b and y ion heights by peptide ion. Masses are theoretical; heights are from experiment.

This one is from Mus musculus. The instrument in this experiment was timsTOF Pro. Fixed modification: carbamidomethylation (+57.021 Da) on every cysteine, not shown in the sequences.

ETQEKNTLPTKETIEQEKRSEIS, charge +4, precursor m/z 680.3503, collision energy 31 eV
359.1561 <100> [b3] 472.7378 <61> [b8 2+] 488.1987 <38> [b4] 553.2778 <59> [y9 2+] 591.3097 <9> [y5] 660.3437 <55> [y11 2+]
730.3366 <9> [b6] 831.3843 <86> [b7] 839.4363 <95> [y14 2+] 848.4472 <36> [y7] 887.9627 <41> [y15 2+] 944.4683 <17> [b8]
1000.4946 <55> [b17 2+]

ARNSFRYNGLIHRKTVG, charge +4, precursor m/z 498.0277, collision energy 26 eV
349.2088 <58> [y6 2+] 404.2504 <53> [y4] 405.7509 <47> [y7 2+] 429.2205 <36> [b4] 448.2303 <52> [b7 2+] 505.2518 <74> [b8 2+]
533.7625 <79> [b9 2+] 547.8251 <40> [y10 2+] 560.3515 <23> [y5] 576.2889 <55> [b5] 590.3045 <100> [b10 2+] 629.3568 <62> [y11 2+]
646.8466 <72> [b11 2+] 697.4104 <60> [y6] 715.3760 <9> [b12 2+] 793.4266 <32> [b13 2+] 810.4944 <59> [y7] 895.4533 <6> [b7]
923.5785 <34> [y8]

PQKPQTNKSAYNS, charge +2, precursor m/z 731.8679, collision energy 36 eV
354.2136 <79> [b3] 383.1561 <100> [y3] 451.2664 <57> [b4] 454.1932 <40> [y4] 541.2253 <43> [y5] 579.3250 <42> [b5]
783.3632 <91> [y7] 884.4108 <91> [y8] 922.5105 <13> [b8] 1009.5425 <30> [b9] 1080.5796 <40> [b10]